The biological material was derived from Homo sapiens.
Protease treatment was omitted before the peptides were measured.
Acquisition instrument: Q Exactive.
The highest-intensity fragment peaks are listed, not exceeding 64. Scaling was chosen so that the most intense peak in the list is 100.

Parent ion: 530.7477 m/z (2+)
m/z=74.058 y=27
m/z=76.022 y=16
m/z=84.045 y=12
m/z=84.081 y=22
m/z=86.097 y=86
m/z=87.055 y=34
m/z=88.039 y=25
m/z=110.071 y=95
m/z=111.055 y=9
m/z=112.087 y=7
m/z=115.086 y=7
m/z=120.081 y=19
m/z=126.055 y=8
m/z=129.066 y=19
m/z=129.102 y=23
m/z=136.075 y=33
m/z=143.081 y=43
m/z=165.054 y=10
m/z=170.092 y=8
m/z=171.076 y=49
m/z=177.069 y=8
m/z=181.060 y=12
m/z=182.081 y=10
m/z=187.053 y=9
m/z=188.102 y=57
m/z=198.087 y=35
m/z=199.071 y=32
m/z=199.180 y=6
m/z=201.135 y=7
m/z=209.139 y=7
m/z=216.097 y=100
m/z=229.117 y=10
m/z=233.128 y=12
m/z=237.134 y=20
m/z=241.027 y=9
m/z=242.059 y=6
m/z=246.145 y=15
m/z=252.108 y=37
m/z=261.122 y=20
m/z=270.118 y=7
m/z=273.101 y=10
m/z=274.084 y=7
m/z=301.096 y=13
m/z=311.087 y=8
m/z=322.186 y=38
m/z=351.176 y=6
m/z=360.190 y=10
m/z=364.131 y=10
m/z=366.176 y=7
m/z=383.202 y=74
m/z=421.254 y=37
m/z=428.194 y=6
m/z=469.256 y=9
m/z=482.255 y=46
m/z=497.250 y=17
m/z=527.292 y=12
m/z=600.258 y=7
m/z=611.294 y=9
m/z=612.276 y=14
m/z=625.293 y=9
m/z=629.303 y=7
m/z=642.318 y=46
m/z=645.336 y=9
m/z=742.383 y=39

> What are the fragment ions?
86.10  Imm-L/I
87.06  a1
110.07  Imm-H
136.08  Imm-Y
188.10  a2
198.09  b2-H2O
199.07  b2-NH3
209.14  internal VH-CO
216.10  b2
229.12  y2-NH3
233.13  y4-NH3^2
237.13  internal VH
246.15  y2
252.11  internal HN
261.12  internal PY
301.10  b3-H2O
351.18  internal VHN
360.19  internal PYV
364.13  internal CPY
366.18  y3-NH3
383.20  y3
497.25  internal PYVH
611.29  internal PYVHN
645.34  y5
742.38  y6

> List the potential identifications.
NTCPYVHNI
Confidence: almost certain, 99%

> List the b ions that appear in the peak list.
b2.

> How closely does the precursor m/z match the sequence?
Referenced to the computed m/z of 530.7477, the error is +0.1 ppm.